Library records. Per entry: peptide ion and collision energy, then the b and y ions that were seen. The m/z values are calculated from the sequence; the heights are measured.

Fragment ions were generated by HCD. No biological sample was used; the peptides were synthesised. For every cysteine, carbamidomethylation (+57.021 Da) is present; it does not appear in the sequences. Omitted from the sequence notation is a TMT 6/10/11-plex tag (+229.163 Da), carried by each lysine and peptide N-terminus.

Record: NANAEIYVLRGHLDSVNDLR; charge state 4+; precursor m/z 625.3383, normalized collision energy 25
175.119 | 6.0 (y1)
288.203 | 70.0 (y2)
344.213 | 1.0 (b1)
415.250 | 3.0 (b2)
466.246 | 4.0 (y8++)
498.611 | 1.0 (y13+++)
517.273 | 12.0 (y4)
523.290 | 14.0 (b12+++)
529.293 | 13.0 (b3)
552.965 | 17.0 (y14+++)
560.984 | 11.0 (b13+++)
563.286 | 2.0 (y10++)
590.660 | 17.0 (y15+++)
599.327 | 31.0 (b14+++)
600.330 | 25.0 (b4)
616.341 | 8.0 (y5)
628.337 | 14.0 (b15+++)
633.674 | 4.0 (y16+++)
641.337 | 3.0 (y11++)
657.353 | 4.0 (y17+++)
661.360 | 5.0 (b16+++)
687.391 | 4.0 (b10++)
697.879 | 17.0 (y12++)
699.374 | 5.0 (b17+++)
703.373 | 21.0 (y6)
715.901 | 3.0 (b11++)
729.373 | 57.0 (b5)
737.717 | 100.0 (b18+++)
747.413 | 35.0 (y13++)
775.411 | 5.0 (b19+++)
784.431 | 30.0 (b12++)
818.400 | 21.0 (y7)
828.944 | 91.0 (y14++)
840.973 | 2.0 (b13++)
842.457 | 22.0 (b6)
885.487 | 34.0 (y15++)
898.486 | 2.0 (b14++)
931.484 | 5.0 (y8)
950.008 | 9.0 (y16++)
985.526 | 2.0 (y17++)
1005.520 | 3.0 (b7)

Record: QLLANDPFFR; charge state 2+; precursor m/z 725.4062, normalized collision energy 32
175.119 | 7.0 (y1)
322.187 | 1.0 (y2)
358.229 | 13.0 (b1)
471.313 | 10.0 (b2)
566.309 | 100.0 (y4)
584.397 | 10.0 (b3)
655.434 | 5.0 (b4)
769.477 | 4.0 (b5)
866.416 | 3.0 (y7)
884.504 | 67.0 (b6)
979.500 | 3.0 (y8)
1092.584 | 4.0 (y9)
1128.625 | 2.0 (b8)

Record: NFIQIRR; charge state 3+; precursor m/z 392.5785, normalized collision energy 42
175.119 | 52.0 (y1)
222.656 | 2.0 (y3++)
286.685 | 2.0 (y4++)
331.220 | 2.0 (y2)
344.213 | 100.0 (b1)
416.761 | 3.0 (y6++)
444.304 | 2.0 (y3)
491.282 | 40.0 (b2)
572.363 | 3.0 (y4)
604.366 | 5.0 (b3)
732.424 | 2.0 (b4)

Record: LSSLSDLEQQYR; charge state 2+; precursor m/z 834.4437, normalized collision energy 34
175.119 | 34.0 (y1)
338.182 | 12.0 (y2)
343.254 | 75.0 (b1)
430.286 | 22.0 (b2)
466.241 | 10.0 (y3)
517.318 | 23.0 (b3)
594.299 | 35.0 (y4)
630.402 | 18.0 (b4)
717.434 | 10.0 (b5)
832.461 | 100.0 (b6)
836.426 | 81.0 (y6)
945.545 | 22.0 (b7)
951.453 | 11.0 (y7)
1038.485 | 16.0 (y8)
1074.588 | 33.0 (b8)
1151.569 | 8.0 (y9)
1202.647 | 12.0 (b9)
1238.601 | 14.0 (y10)
1325.633 | 52.0 (y11)
1493.769 | 11.0 (b11)